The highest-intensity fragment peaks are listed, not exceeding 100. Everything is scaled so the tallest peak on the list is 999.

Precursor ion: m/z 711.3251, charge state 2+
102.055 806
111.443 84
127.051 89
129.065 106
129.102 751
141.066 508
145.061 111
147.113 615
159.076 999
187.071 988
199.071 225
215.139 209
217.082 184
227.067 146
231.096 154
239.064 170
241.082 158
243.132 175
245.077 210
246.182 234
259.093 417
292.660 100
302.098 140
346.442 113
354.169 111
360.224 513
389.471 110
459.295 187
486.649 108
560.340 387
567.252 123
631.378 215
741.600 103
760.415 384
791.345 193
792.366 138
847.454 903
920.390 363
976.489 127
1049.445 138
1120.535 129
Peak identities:
159.076	a2
187.071	b2
847.454	y8
102.055	immonium E
129.102	y1-H2O
147.113	y1
360.224	y3
560.340	y5
760.415	y7
246.182	y2
199.071	int SE-H2O
631.378	y6
245.077	int ED
459.295	y4
217.082	int SE
227.067	int ED-H2O
302.098	b3
976.489	y9
145.061	int GS
127.051	int GS-H2O
Peptide candidates:
1) GEDGSESEATVNVK	99%
PTMs: none | Chemical formula: C56H92N16O27 | Explained intensity: 69% | Source protein: Neural cell adhesion molecule 1 (NCAM1, P13591) | Residues: 100-113 | Protein's organism: Homo sapiens | Neutral mass: 1420.636 Da | Order not shown by the fragments: G1-E2, G4-S5

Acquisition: The material is from Homo sapiens. The sample: run type: fraction series; material: post-mortem brain tissue; clinical group: dementia; fraction: ERLIC fraction 19. Precursor fragmentation: HCD.